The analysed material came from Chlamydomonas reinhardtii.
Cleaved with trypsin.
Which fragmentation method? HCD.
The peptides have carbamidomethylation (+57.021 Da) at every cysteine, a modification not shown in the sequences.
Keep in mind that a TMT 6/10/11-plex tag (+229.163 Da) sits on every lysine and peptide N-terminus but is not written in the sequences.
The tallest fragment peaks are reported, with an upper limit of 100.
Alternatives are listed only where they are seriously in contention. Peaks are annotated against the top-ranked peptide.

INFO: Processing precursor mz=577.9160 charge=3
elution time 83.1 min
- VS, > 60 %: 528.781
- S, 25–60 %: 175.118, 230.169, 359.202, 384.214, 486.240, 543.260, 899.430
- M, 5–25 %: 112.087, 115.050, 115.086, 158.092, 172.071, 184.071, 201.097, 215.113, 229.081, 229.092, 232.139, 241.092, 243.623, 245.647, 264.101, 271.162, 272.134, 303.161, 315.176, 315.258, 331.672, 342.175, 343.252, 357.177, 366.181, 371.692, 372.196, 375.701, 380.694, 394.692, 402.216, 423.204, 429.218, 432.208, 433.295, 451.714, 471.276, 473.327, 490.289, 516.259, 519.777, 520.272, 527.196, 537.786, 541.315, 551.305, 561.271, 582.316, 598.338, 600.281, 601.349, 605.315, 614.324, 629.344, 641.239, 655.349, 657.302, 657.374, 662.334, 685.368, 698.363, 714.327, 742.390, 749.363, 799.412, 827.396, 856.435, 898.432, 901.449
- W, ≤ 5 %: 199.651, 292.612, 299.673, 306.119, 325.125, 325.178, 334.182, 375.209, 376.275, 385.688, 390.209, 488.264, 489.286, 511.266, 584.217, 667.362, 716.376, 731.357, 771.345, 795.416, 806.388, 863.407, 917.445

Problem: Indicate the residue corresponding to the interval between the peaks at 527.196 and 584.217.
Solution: A difference of 57.021 is observed; it matches glycine (G), residue mass 57.021.

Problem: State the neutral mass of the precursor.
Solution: 1730.726 Da; that is (m/z − 1.00728) times 3.

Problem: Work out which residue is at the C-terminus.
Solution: Arginine (R).

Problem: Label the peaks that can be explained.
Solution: immonium R-NH3 at 112.09, y(1)-NH3 at 158.09, int(GGG) at 172.07, y(1) at 175.12, y(2)-NH3 at 215.11, int(GGGG) at 229.09, cleaved tag at 230.17, y(2) at 232.14, y(6)-H3PO4++ at 243.62, y(5)++ at 264.10, y(7)-H3PO4++ at 272.13, y(6)++ at 292.61, y(3)-H3PO4 at 315.18, a(1) at 315.26, b(1) at 343.25, y(4)-H3PO4 at 372.20, y(5)-H3PO4 at 429.22, y(6)-H3PO4 at 486.24, b(2) at 490.29, y(5) at 527.20, b(3)-CH4SO at 541.32, y(7)-H3PO4 at 543.26, y(6) at 584.22, b(4)-CH4SO at 598.34, y(8)-H3PO4 at 600.28, b(3) at 605.32, y(7) at 641.24, y(9)-H3PO4 at 657.30, b(4) at 662.33, b(5)-CH4SO at 685.37, y(10)-H3PO4 at 714.33, b(5)-H2O at 731.36, b(6)-CH4SO at 742.39, b(5) at 749.36, y(11)-H3PO4 at 771.35, b(7)-CH4SO at 799.41, b(6) at 806.39, b(8)-CH4SO at 856.44, b(7) at 863.41

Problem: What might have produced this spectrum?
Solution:
* LM[+15.9949]DGSGGGGGGGGGGT[+79.9663]GR - very strong, 99%

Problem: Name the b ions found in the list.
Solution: b1, b2, b3, b4, b5, b6 and b7.

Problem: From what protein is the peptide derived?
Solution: Uncharacterized protein (CHLRE_03g161550v5, A8IFZ1), residues 927 to 944.

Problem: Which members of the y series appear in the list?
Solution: y1, y2, y5, y6 and y7.

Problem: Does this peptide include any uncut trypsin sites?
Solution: None were missed.